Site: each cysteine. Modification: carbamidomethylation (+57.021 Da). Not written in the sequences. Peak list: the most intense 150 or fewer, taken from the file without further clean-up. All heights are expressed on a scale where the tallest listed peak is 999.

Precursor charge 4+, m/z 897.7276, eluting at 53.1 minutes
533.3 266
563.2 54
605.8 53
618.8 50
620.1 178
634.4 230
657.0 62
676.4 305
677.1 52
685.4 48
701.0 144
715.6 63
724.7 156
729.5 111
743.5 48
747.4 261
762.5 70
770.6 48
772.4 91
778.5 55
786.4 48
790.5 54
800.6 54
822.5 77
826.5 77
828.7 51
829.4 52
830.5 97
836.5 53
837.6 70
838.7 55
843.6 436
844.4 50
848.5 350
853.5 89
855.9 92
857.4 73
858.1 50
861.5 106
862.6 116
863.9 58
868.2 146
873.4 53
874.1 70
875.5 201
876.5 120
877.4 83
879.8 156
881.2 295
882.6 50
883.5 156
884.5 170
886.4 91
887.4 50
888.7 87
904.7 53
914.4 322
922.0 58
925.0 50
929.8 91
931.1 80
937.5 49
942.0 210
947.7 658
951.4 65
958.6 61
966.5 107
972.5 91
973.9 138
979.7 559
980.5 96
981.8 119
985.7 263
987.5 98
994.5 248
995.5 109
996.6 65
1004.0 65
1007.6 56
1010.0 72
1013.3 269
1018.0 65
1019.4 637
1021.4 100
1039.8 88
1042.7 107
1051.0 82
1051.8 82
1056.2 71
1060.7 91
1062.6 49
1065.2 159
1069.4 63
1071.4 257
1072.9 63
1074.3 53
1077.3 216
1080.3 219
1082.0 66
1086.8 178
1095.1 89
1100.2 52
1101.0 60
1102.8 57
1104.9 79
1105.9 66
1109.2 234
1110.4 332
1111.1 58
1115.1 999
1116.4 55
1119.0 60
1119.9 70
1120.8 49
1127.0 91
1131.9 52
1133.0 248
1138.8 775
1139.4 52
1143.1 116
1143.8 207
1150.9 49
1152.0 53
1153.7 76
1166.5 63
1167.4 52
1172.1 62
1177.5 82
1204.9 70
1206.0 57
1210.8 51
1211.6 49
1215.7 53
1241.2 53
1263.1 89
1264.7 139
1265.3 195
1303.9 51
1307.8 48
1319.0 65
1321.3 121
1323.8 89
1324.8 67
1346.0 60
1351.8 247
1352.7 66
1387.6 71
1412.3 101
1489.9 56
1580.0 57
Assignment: no confident match
Neutral mass: 3586.881 Da

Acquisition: Organism: Homo sapiens. Sample details: clinical group: degenerated disc. Proteins were cut into peptides with trypsin. Mass spectrometer LTQ Orbitrap Velos, fragmentation CID. MS2 resolution: low (0.5 m/z tolerance).